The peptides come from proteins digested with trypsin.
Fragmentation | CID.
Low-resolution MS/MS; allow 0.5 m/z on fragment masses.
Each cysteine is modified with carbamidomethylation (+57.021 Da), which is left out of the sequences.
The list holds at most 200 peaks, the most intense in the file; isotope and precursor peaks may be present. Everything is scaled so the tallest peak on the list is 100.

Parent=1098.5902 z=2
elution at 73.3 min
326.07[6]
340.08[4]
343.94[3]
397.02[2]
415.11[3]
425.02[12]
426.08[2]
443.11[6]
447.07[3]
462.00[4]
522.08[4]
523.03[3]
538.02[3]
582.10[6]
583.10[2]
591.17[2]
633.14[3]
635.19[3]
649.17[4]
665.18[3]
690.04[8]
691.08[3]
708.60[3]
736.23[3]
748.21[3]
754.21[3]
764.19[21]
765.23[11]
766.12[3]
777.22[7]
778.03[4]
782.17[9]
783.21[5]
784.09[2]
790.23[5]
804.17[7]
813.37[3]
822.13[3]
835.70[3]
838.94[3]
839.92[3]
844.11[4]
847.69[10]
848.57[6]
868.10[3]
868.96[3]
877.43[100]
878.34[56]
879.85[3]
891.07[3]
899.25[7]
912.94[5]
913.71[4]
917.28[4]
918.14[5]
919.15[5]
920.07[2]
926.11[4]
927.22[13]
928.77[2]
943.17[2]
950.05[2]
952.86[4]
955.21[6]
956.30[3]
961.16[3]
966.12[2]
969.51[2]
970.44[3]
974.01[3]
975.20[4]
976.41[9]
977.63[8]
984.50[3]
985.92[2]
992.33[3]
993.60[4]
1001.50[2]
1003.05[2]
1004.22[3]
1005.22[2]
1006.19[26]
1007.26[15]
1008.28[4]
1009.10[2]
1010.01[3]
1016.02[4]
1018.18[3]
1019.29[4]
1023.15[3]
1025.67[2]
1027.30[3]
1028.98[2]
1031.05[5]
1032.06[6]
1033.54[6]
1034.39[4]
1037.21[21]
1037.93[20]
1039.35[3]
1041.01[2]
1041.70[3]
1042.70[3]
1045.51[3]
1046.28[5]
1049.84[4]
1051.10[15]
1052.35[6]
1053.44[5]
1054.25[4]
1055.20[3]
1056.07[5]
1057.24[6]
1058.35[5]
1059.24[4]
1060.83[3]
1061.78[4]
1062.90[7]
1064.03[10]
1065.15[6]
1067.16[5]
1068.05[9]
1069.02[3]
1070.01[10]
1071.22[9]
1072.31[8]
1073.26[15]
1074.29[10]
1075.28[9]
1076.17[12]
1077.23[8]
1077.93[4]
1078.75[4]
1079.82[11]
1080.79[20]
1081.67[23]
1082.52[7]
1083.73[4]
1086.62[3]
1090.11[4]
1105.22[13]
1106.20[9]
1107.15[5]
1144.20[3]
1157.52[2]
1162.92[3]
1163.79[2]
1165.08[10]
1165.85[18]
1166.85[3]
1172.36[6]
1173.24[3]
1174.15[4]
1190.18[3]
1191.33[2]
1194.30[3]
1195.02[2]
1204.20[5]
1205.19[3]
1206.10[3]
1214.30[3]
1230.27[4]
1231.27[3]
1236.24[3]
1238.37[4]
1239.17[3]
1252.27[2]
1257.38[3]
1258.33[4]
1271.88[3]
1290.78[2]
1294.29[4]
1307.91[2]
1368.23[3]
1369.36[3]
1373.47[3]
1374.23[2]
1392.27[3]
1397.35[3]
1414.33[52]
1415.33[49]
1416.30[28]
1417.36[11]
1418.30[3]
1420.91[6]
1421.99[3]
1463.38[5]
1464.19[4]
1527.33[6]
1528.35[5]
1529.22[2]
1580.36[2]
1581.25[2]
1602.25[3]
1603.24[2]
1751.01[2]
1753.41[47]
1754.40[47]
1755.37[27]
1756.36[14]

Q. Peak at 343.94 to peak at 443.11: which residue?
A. The spacing of 99.17 matches valine (V), whose residue mass is 99.07.

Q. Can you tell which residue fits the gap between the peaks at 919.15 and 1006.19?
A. Between the peaks lies a gap of 87.04, matching serine (S), for which the residue mass is 87.03.

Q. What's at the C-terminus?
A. K, that is, lysine.

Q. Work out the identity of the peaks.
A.
y4	462.00
y5	591.17
y6	690.04
y7	804.17
y8	919.15
y9	1006.19
y10	1105.22
y13	1414.33
y16^2+	877.43
y17^2+	927.22
b3	343.94
b4	443.11
b7	782.17
b9	992.33
b4-18	425.02
b5-18	522.08
b10-18	1073.26
a7	754.21
b7-18 or y14^2+	764.19
b4-18 13C	426.08
y6 13C	691.08
b7 13C	783.21
y8 13C	920.07
y9 13C	1007.26
b10-18 13C	1074.29
y10 13C	1106.20
y13 13C	1415.33

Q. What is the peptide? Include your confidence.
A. IETVPELPLVVSDNVESVEK
Confidence: 99%
Close rivals: none found

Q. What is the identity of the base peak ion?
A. The annotation at m/z 877.43 is y16^2+, which stands for the last 16 residues (PELPLVVSDNVESVEK), charge 2+.

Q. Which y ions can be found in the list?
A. y4, y5, y6, y7, y8, y9, y10, y13, y16 and y17.

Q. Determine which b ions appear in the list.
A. b3, b4, b7 and b9.

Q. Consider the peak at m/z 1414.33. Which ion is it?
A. m/z 1414.33 = y13; the last 13 residues (PLVVSDNVESVEK), charge 1+.